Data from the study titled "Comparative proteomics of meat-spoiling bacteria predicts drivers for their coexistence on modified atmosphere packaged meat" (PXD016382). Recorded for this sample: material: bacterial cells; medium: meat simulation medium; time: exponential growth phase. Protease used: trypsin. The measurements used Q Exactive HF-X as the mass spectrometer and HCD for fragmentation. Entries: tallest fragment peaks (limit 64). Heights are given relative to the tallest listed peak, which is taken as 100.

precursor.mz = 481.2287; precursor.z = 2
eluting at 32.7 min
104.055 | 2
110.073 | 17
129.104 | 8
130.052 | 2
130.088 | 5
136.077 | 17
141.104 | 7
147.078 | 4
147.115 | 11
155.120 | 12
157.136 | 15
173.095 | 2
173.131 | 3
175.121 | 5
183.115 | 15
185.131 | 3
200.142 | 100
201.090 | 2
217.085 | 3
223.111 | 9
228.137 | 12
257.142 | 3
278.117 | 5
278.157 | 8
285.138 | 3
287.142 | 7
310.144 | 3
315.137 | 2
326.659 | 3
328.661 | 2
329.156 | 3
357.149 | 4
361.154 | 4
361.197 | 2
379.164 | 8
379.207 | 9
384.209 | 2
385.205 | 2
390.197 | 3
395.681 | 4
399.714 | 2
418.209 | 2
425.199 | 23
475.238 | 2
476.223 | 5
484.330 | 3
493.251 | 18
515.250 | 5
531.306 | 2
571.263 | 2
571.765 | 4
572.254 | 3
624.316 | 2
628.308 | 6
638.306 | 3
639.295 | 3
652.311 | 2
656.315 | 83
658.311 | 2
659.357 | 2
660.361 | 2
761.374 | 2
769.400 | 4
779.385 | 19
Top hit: HFVMHYQ
Probability: 90%
Other candidates: nothing close
Modified residues: none
Chemical formula: C45H60N12O10S
Cleavages seen: 5 of 6
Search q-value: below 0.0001
From protein: Alpha/beta hydrolase (KII88_06180, A0AB35FZE5)
Protein positions: 331-337
Species: Leuconostoc gelidum
Precursor neutral mass: 960.443 Da
Assignments: 147.078 (y1) | 310.144 (y2) | 285.138 (b2) | 384.209 (b3) | 515.250 (b4) | 652.311 (b5) | 326.659 (b5 2+) | 130.052 (y1-NH3) | 257.142 (a2) | 624.316 (a5) | 104.055 (imm M) | 110.073 (imm H) | 136.077 (imm Y)